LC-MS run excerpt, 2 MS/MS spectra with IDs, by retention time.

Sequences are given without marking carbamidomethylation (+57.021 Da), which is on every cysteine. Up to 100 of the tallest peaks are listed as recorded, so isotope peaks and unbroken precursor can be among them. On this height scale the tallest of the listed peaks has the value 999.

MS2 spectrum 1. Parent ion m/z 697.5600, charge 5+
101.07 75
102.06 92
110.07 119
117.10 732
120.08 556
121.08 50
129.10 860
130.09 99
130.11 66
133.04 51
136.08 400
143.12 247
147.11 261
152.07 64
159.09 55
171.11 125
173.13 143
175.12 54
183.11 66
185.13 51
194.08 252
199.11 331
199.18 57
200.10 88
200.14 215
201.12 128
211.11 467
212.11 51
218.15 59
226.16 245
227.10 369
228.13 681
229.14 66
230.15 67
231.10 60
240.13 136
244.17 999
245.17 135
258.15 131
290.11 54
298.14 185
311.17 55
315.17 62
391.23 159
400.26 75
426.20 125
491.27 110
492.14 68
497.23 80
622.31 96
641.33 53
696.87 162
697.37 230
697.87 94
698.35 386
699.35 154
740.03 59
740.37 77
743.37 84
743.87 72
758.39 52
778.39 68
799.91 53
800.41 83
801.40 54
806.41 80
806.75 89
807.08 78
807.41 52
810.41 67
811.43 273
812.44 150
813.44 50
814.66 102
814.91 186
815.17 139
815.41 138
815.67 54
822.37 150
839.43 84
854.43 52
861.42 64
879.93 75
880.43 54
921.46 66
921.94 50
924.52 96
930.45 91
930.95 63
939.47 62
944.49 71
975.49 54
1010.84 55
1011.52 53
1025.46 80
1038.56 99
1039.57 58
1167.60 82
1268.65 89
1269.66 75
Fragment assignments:
147.11,y1 +K
244.17,y2 +P
391.23,y3 +F
641.33,y5 +SY
811.43,y7 +LG
924.52,y8 +L
1038.56,y9 +N
1167.60,y10 +E
1268.65,y11 +T
806.41,y20 3+
228.13,b2 +VQ
129.10,y1-H2O
130.09,y1-NH3
226.16,y2-H2O
211.11,b2-NH3
200.14,a2
240.13,internal LGS-H2O
258.15,internal LGS
298.14,internal PEA
426.20,internal QPEA
497.23,internal PEAQA
101.07,imm Q
102.06,imm E
120.08,imm F
133.04,imm C(cam)
136.08,imm Y
121.08,imm F iso1
130.11,y1-H2O iso1
212.11,b2-NH3 iso1
229.14,b2 iso1
245.17,y2 iso1
806.75,y20 3+ iso1
807.08,y20 3+ iso2
807.41,y20 3+ iso3
812.44,y7 iso1
813.44,y7 iso2
1039.57,y9 iso1
1269.66,y11 iso1
Interpretation: VQPEAQAKVDVFREDLCTKTENLLGSYFPK selected as M+1
Confidence in the match: fairly confident
Source protein: Proteasome activator complex subunit 1 (PSME1, Q06323)
Precursor neutral mass: 3482.764 Da (M+1 peak)

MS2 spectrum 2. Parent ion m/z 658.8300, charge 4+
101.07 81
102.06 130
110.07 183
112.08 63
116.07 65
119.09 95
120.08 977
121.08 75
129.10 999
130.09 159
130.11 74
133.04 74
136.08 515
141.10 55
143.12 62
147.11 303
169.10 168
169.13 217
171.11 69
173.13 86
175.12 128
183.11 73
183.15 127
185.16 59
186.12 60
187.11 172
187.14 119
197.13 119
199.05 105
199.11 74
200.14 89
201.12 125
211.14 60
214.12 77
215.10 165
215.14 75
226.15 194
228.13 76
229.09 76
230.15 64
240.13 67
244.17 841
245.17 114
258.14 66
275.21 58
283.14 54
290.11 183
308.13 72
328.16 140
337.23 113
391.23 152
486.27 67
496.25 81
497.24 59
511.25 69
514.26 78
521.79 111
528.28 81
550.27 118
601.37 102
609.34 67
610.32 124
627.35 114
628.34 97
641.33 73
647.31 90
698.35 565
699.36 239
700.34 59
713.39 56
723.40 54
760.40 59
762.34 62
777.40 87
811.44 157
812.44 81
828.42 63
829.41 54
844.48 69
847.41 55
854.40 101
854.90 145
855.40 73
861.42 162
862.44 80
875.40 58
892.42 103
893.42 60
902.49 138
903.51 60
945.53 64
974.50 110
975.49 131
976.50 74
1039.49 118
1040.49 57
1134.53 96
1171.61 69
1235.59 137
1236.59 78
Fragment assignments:
147.11,y1 +K
244.17,y2 +P
391.23,y3 +F
641.33,y5 +SY
698.35,y6 +G
811.44,y7 +L
215.10,b2 +VD
861.42,b7
974.50,b8 +L
1134.53,b9 +C
1235.59,b10 +T
854.90,b14 2+
829.41,b21 3+
129.10,y1-H2O
130.09,y1-NH3
226.15,y2-H2O
187.11,a2
240.13,internal LGS-H2O
258.14,internal LGS
290.11,internal GSY-H2O
308.13,internal GSY
514.26,internal REDL
102.06,imm E
120.08,imm F
133.04,imm C(cam)
136.08,imm Y
121.08,imm F iso1
130.11,y1-H2O iso1
245.17,y2 iso1
699.36,y6 iso1
812.44,y7 iso1
855.40,b14 2+ iso1
1236.59,b10 iso1
Interpretation: VDVFREDLCTKTEN[+0.9840]LLGSYFPK
Confidence in the match: fairly confident
Competing matches: VDVFREDLCTKTENLLGSYFPK selected as M+1 - doubtful
Deamidation and a 13C precursor both add about 1 Da.
Source protein: Proteasome activator complex subunit 1 (PSME1, Q06323)
Precursor neutral mass: 2631.291 Da

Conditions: Organism: Homo sapiens. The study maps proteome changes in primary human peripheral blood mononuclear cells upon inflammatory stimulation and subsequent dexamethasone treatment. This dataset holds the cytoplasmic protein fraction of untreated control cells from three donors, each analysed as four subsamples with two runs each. Conditions of this sample: material: peripheral blood mononuclear cells; treatment: untreated control; extract: cytoplasmic proteins; method: LC-MS/MS, Q Exactive. Digestion protease: trypsin. Precursor fragmentation: HCD.